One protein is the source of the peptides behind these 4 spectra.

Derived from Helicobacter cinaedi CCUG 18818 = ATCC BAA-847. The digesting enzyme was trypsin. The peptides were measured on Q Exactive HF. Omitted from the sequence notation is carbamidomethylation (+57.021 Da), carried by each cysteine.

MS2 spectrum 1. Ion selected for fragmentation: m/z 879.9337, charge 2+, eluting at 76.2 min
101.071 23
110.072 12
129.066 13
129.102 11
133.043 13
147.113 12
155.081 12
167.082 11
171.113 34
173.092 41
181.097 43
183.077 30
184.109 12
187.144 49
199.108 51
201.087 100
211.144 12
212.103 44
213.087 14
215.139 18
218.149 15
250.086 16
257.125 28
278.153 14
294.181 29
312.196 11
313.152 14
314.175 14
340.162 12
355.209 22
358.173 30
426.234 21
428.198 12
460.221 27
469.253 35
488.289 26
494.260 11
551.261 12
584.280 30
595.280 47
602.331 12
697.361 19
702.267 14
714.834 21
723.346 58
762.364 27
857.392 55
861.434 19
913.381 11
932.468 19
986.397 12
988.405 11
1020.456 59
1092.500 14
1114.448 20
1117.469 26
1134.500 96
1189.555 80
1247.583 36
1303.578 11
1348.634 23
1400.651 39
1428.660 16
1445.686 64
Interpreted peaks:
147.113  y1+ +K
218.149  y2+ +A
355.209  y3+ +H
469.253  y4+ +N
584.280  y5+ +D
697.361  y6+ +I
857.392  y7+ +C
1020.456  y8+ +Y
1134.500  y9+ +N
1247.583  y10+ +I
1348.634  y11+ +T
1445.686  y12+ +P
723.346  y12++
201.087  b2+ +EA
314.175  b3+ +L
129.102  y1-H2O+
1117.469  y9-NH3+
1428.660  y12-NH3+
714.834  y12-NH3++
183.077  b2-H2O+
494.260  b5-H2O+
173.092  a2+
171.113  internal PT-CO
181.097  internal PT-H2O
187.144  internal TI-CO
199.108  internal PT
211.144  internal LP
215.139  internal TI
426.234  internal PTIN
110.072  imm(H)
133.043  imm(C(cam))
Best candidate: EALPTINYCIDNHAK
Conf.: 0.90
Other candidates: -
Looks chimeric with: AGQTPNPCAVCNPLMK (2+, m/z 879.41): b2+ 129.066, b3+ 257.125, y2+ 278.153, b4+ 358.173, y4+ 488.289, y5+ 602.331, y6+ 762.364, y7+ 861.434, y8+ 932.468, y9+ 1092.500, y10+ 1189.555, y12+ 1400.651

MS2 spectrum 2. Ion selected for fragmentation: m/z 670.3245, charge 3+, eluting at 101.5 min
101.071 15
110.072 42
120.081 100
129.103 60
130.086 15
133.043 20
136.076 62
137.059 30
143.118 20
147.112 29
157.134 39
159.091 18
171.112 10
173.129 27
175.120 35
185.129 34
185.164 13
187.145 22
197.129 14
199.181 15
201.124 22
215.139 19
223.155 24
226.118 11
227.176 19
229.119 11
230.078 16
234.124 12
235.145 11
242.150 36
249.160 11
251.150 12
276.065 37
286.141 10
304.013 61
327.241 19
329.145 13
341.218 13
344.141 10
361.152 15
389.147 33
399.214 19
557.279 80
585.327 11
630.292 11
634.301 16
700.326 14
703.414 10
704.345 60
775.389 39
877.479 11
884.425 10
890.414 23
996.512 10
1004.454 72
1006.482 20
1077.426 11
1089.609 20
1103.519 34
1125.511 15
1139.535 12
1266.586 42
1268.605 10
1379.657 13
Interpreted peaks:
175.120  y1+ +R
399.214  y3+ +SH
557.279  y5+ +GT
704.345  y6+ +F
775.389  y7+ +A
890.414  y8+ +D
1004.454  y9+ +N
1103.519  y10+ +V
1266.586  y11+ +Y
1379.657  y12+ +I
884.425  y15++ +LCD
185.129  b2+ +LA
242.150  b3+ +G
630.292  b6+ +LCD
157.134  a2+
143.118  internal GL-CO
171.112  internal GL
201.124  internal DI-CO
229.119  internal DI
230.078  internal ND
276.065  internal CD
329.145  internal VND
389.147  internal LCD
110.072  imm(H)
120.081  imm(F)
133.043  imm(C(cam))
136.076  imm(Y)
Best candidate: LAGLCDIYVNDAFGTSHR
Conf.: 0.99
Other candidates: -

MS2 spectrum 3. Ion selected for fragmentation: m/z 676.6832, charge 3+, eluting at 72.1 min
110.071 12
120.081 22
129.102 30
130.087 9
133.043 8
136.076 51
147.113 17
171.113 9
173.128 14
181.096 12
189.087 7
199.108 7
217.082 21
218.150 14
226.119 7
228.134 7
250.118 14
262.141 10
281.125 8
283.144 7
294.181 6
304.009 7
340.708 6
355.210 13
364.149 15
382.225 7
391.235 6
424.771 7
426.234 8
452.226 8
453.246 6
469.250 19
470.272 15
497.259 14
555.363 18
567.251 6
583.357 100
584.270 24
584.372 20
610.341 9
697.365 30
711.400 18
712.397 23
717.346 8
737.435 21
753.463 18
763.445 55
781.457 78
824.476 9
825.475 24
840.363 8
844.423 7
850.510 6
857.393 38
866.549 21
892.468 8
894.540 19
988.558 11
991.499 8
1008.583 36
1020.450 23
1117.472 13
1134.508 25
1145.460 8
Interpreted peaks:
147.113  y1+ +K
218.150  y2+ +A
355.210  y3+ +H
469.250  y4+ +N
697.365  y6+ +ID
857.393  y7+ +C
1020.450  y8+ +Y
1134.508  y9+ +N
470.272  b4+
583.357  b5+ +L
340.708  b6++ +P
781.457  b7+ +T
391.235  b7++
894.540  b8+ +I
1008.583  b9+ +N
129.102  y1-H2O+
130.087  y1-NH3+
452.226  y4-NH3+
567.251  y5-NH3+
840.363  y7-NH3+
1117.472  y9-NH3+
453.246  b4-NH3+
763.445  b7-H2O+
382.225  b7-H2O++
555.363  a5+
753.463  a7+
866.549  a8+
171.113  internal PT-CO
181.096  internal PT-H2O
199.108  internal PT
228.134  internal IN
426.234  internal PTIN
110.071  imm(H)
133.043  imm(C(cam))
136.076  imm(Y)
Best candidate: IREALPTINYCIDNHAK
Conf.: 0.99
Other candidates: -

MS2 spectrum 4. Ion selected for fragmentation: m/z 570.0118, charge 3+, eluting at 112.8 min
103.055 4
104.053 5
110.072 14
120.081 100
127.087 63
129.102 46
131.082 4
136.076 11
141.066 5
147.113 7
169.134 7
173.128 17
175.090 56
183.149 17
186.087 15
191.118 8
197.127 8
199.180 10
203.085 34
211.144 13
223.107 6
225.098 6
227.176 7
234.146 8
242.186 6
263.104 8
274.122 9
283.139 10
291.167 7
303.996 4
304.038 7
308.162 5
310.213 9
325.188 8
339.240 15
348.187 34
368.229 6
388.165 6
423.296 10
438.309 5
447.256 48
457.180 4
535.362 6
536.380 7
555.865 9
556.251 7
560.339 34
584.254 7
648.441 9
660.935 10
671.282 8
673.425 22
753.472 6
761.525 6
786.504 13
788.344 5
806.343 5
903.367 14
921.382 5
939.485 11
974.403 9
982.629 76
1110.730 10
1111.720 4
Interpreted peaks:
147.113  y1+ +K
234.146  y2+ +S
291.167  y3+ +G
348.187  y4+ +G
447.256  y5+ +V
560.339  y6+ +I
673.425  y7+ +L
786.504  y8+ +L
982.629  y10+ +PV
1110.730  y11+ +K
555.865  y11++
660.935  y13++ +PL
753.472  y15++ +AN
203.085  b2+ +AM
274.122  b3+ +A
388.165  b4+ +N
129.102  y1-H2O+
175.090  a2+
169.134  internal PV-CO
183.149  internal PL-CO
186.087  internal AN
197.127  internal PV
199.180  internal LL-CO
211.144  internal PL
227.176  internal LL
242.186  internal LK
283.139  internal ANP
310.213  internal PVL
325.188  internal NPL
339.240  internal PLK
423.296  internal PVLL
438.309  internal LKPV
535.362  internal PLKPV
536.380  internal PVLLI
648.441  internal PLKPVL
104.053  imm(M)
Best candidate: AMANPLKPVLLIVGGSK
Conf.: 0.99
Other candidates: -

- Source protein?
  Phosphoglycerate kinase (pgk, A0AAI8MM31).

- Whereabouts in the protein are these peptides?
  IREALPTINYCIDNHAK (47-63), EALPTINYCIDNHAK (49-63), LAGLCDIYVNDAFGTSHR (142-159), AMANPLKPVLLIVGGSK (190-206).

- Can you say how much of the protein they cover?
  Coverage = 52/402 residues = 13%.